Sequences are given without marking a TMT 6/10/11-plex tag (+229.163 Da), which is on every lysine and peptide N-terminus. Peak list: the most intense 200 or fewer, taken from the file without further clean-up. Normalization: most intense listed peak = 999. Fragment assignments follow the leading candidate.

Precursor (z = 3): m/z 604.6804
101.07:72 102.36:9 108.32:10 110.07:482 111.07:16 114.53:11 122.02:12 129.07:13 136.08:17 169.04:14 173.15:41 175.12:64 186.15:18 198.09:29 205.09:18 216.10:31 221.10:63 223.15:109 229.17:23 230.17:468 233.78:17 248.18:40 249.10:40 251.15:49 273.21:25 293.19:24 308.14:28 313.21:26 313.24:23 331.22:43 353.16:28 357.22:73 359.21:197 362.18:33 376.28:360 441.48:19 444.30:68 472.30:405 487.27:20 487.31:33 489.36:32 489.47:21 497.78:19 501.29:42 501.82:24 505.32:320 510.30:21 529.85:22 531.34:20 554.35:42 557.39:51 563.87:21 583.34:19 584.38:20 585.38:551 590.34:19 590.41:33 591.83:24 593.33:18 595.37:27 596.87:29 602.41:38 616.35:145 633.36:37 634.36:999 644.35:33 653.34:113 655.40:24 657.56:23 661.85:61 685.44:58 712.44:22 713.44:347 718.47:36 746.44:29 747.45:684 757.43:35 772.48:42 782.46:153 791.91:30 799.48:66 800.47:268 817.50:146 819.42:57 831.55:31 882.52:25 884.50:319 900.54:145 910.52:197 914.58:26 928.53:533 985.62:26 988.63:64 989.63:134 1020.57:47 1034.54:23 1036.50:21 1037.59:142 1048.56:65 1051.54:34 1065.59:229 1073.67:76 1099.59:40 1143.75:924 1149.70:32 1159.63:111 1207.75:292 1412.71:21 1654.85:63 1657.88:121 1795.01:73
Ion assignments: y3 = 634.36 | y4 = 747.45 | b3 = 585.38 | b6 = 928.53 | imm H = 110.07 | cleaved tag = 230.17 | b2 = 472.30 | y1 = 376.28 | b4 = 713.44 | y2 = 505.32 | y5 = 884.50 | b5 = 800.47 | b7 = 1065.59 | b6-H2O = 910.52 | b1 = 359.21 | b5-H2O = 782.46 | y3-H2O = 616.35 | a6 = 900.54 | a7 = 1037.59 | int(HI-CO) = 223.15 | imm Q = 101.07 | a2 = 444.30 | b7-NH3 = 1048.56 | a4 = 685.44 | a3 = 557.39 | int(HI) = 251.15 | a1 = 331.22 | a5 = 772.48 | y7 = 1099.59 | y2-H2O = 487.31 | int(QS) = 216.10 | int(QS-H2O) = 198.09 | int(SQH) = 353.16 | y6-H2O^2+ = 497.78 | imm H 13C = 111.07
Candidates, best first:
* ELIQSQHIEEK	near certain
Modified residues: only the fixed ones
Monoisotopic mass: 1811.0195 Da
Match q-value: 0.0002
Order not shown by the fragments: none

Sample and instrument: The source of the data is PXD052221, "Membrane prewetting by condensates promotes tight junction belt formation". Taxon: Canis lupus familiaris. Sample details: strain: MDCK-II. Protease: trypsin. Analysis was carried out on Orbitrap Fusion Lumos.